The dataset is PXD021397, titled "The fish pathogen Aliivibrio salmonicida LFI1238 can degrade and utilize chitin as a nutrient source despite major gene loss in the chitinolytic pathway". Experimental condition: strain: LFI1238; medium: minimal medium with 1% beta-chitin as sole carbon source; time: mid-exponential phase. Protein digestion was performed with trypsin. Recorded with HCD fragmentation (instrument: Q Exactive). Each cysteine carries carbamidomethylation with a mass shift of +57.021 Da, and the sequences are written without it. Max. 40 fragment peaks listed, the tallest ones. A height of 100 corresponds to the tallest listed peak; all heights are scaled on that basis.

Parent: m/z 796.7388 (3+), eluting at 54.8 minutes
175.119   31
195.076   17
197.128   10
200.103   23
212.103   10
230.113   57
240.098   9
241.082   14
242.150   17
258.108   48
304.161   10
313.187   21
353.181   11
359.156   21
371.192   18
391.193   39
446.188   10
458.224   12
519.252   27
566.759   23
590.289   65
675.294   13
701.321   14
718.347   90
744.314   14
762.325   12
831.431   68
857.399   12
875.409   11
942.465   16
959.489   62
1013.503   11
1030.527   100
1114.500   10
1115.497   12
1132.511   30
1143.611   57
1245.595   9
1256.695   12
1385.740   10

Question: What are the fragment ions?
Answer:
  175.119 y1
  304.161 y2
  391.193 y3
  519.252 y4
  590.289 y5
  718.347 y6
  831.431 y7
  959.489 y8
  1030.527 y9
  1143.611 y10
  1256.695 y11
  1385.740 y12
  230.113 b2
  359.156 b3
  446.188 b4
  675.294 b6
  762.325 b7
  875.409 b8
  1132.511 b10
  1245.595 b11
  701.321 y6-NH3
  942.465 y8-NH3
  1013.503 y9-NH3
  212.103 b2-H2O
  744.314 b7-H2O
  857.399 b8-H2O
  1114.500 b10-H2O
  200.103 int. AQ
  240.098 int. QE-H2O
  242.150 int. IQ
  258.108 int. QE
  313.187 int. IAQ
  353.181 int. IQE-H2O
  371.192 int. IQE
  458.224 int. SIQE
  1115.497 b10-H2O iso1

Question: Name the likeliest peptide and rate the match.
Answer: TQESTQSIQEIIAQLQAQSER
Match probability: 0.99

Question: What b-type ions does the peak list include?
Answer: b2, b3, b4, b6, b7, b8, b10 and b11.